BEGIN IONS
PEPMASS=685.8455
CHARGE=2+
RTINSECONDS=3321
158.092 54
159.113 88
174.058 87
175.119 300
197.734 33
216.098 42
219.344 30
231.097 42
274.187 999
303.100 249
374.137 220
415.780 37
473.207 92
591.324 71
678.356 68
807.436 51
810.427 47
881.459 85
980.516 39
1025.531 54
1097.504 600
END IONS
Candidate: [Acetyl]-MEAVAAPNRDVR (near certain)
Mass error: -0.6 ppm
Bond coverage: 6 of 11
Residues whose order the peaks leave open: A5-D10
Peak labels: y1-NH3 158.092 | b1 174.058 | y1 175.119 | y2 274.187 | b2 303.100 | b3 374.137 | b4 473.207 | y7-NH3 810.427 | y8-NH3 881.459 | b10 1097.504

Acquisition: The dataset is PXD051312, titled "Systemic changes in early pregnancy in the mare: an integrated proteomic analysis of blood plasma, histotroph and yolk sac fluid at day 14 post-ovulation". Sample from Equus caballus. Digestion of the proteins employed trypsin. Which fragmentation method? HCD.